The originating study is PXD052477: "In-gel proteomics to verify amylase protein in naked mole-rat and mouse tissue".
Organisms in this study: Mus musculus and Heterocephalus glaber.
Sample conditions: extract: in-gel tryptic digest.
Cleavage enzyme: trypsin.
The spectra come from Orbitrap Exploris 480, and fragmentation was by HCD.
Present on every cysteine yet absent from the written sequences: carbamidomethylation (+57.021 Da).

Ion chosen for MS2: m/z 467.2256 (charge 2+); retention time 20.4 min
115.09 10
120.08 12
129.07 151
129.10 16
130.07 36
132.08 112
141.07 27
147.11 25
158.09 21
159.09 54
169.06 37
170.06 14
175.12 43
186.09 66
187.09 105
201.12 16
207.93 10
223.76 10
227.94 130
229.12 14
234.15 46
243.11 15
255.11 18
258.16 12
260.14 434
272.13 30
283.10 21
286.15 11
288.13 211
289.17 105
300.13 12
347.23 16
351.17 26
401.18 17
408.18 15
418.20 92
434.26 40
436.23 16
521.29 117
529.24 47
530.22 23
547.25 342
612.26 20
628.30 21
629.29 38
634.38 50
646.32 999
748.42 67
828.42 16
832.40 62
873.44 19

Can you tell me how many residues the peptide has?
Its length is 7 residues.

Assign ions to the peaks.
175.12	y1
289.17	y2
418.20	y3
547.25	y4
646.32	y5
832.40	y6
288.13	b2
158.09	y1-NH3
272.13	y2-NH3
401.18	y3-NH3
529.24	y4-H2O
530.22	y4-NH3
628.30	y5-H2O
629.29	y5-NH3
408.18	y6-NH3^2
260.14	a2
201.12	internal-VE-CO
229.12	internal-VE
159.09	W immonium

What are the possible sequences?
1) TWVEENR (confidence 99%)
Apparently also in the isolation window: ANNLSSLSK [z=2] - y1 147.11, b2 186.09, y2 234.15, b3 300.13, y3 347.23, y4 434.26, y5 521.29, y6 634.38, y7 748.42